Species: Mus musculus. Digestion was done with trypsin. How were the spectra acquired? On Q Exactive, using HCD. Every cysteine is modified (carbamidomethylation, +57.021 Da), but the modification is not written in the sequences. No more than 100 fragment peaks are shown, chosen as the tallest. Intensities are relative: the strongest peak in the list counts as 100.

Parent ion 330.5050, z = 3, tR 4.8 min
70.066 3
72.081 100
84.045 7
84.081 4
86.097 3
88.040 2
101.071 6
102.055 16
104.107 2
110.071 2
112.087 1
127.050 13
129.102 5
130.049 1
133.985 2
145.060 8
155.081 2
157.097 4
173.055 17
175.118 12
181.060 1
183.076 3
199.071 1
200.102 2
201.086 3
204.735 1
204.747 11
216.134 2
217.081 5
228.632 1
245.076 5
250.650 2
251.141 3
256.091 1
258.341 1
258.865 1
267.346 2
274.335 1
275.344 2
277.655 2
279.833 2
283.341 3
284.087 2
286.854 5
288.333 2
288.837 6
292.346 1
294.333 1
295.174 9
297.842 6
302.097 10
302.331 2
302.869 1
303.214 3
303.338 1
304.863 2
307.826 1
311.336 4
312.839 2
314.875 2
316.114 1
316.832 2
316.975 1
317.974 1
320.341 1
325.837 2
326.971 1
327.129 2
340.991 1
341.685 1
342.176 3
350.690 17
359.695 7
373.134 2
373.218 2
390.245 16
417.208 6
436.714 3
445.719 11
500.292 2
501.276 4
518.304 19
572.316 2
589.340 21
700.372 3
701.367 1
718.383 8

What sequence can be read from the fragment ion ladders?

Since the precursor at m/z 330.5050 has charge 3+, its neutral mass is 988.493 Da.

y fragments, read from the C-terminus, starting with one water and one proton (19.018):
y1 175.118: +156.100 = R
y2 303.214: +128.096 = K
y3 390.245: +87.031 = S
y4 518.304: +128.059 = Q
y5 589.340: +71.036 = A
y6 718.383: +129.043 = E
What is left from the last y ion to MH+: 271.12 = perhaps D + R (order unknown)

Putting the steps together: <gap 271.12>EAQSKR. This is not a full sequence.

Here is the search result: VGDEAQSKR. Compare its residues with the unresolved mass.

271.12: VGD, 271.117 by calculation
Peptide mass: 988.494 Da (calculated).

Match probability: 99%
Identified fragments: 72.081 = immonium V, 589.340 = y5, 518.304 = y4, 173.055 = internal-GD, 350.690 = y6-H2O++, 390.245 = y3, 102.055 = immonium E, 175.118 = y1, 445.719 = y8++, 302.097 = internal-GDE, 295.174 = y5++, 718.383 = y6, 145.060 = internal-GD-CO, 359.695 = y6++, 84.045 = immonium E-H2O, 101.071 = immonium Q, 417.208 = y7++, 129.102 = a2, 245.076 = internal-DE, 217.081 = internal-DE-CO, 84.081 = immonium K-NH3, 501.276 = y4-NH3, 157.097 = b2, 251.141 = y4-NH3++, 201.086 = internal-EA, 700.372 = y6-H2O, 303.214 = y2, 183.076 = internal-EA-H2O, 436.714 = y8-H2O++, 373.134 = internal-GDEA, 200.102 = internal-AQ, 500.292 = y4-H2O, 572.316 = y5-NH3, 250.650 = y4-H2O++, 284.087 = internal-GDE-H2O, 216.134 = internal-SK, 88.040 = immonium D, 373.218 = y3-NH3, 112.087 = immonium R-NH3, 316.114 = internal-DEA